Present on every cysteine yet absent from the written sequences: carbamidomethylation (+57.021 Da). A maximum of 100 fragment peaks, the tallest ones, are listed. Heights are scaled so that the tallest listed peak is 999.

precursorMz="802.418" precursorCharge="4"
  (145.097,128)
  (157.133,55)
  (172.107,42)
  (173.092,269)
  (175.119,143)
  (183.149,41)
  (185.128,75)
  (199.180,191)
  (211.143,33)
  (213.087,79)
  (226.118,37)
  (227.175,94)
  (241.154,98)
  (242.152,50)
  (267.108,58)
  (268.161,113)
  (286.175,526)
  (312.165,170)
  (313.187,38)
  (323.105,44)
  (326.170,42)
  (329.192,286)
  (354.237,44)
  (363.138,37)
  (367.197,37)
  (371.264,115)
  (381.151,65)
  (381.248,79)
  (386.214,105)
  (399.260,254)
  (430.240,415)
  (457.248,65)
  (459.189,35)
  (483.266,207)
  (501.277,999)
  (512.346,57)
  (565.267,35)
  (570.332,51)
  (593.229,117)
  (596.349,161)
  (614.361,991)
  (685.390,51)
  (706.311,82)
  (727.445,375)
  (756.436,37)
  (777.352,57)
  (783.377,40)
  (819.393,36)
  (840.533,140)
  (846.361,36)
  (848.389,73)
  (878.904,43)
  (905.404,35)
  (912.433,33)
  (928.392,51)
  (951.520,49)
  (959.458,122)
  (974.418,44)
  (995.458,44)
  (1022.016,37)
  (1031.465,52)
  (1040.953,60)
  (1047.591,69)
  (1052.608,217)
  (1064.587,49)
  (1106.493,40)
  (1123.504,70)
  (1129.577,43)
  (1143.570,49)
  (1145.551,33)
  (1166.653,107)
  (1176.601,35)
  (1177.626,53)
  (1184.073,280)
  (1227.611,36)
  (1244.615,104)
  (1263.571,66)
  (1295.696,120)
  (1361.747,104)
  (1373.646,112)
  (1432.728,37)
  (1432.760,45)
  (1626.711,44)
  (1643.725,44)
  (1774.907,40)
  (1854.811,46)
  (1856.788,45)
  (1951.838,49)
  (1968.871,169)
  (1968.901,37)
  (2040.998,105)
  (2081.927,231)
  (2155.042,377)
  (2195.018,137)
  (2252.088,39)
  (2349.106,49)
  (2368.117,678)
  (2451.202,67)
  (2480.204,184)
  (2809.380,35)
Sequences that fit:
1. TALILGGDKMEDQFAALHENPDIIIATPGR (near certain)
Chemical formula: C141H228N38O45S
Theoretical neutral mass: 3205.6441 Da
Matched intensity: 65%
Backbone bonds with an ion: 17 of 29
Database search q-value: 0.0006
Measured neutral mass: 3205.643 Da
Order not shown by the fragments: T1-A2, G6-D12, Q13-L17, P28-G29
Matched peaks:
- a2, 145.097
- int(AL-CO), 157.133
- b2, 173.092
- y1, 175.119
- int(AL), 185.128
- int(LI-CO), 199.180
- int(PD), 213.087
- int(LI), 227.175
- int(HE), 267.108
- b3-H2O, 268.161
- b3, 286.175
- y3-NH3, 312.165
- int(PDI), 326.170
- y3, 329.192
- int(HEN-H2O), 363.138
- a4, 371.264
- int(HEN), 381.151
- b4-H2O, 381.248
- b4, 399.260
- y4, 430.240
- y5-H2O, 483.266
- y5, 501.277
- b5, 512.346
- y6-H2O, 596.349
- y6, 614.361
- y7, 727.445
- y8, 840.533
- y10, 1052.608
- y11, 1166.653
- b22++, 1184.073
- b12, 1244.615
- y12, 1295.696
- y13, 1432.760
- b17, 1774.907
- b19, 2040.998
- b20, 2155.042
- b21, 2252.088
- b22-H2O, 2349.106
- b23, 2480.204

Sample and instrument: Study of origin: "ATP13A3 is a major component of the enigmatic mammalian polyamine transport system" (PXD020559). Taxonomy: Cricetulus griseus. Experimental condition: strain: CHO cells; material: cells; extract: membrane fraction. Peptides were produced with trypsin as the protease. Acquired on Q Exactive HF. Fragment peaks have been charge-reduced to 1+ wherever their charge could be determined.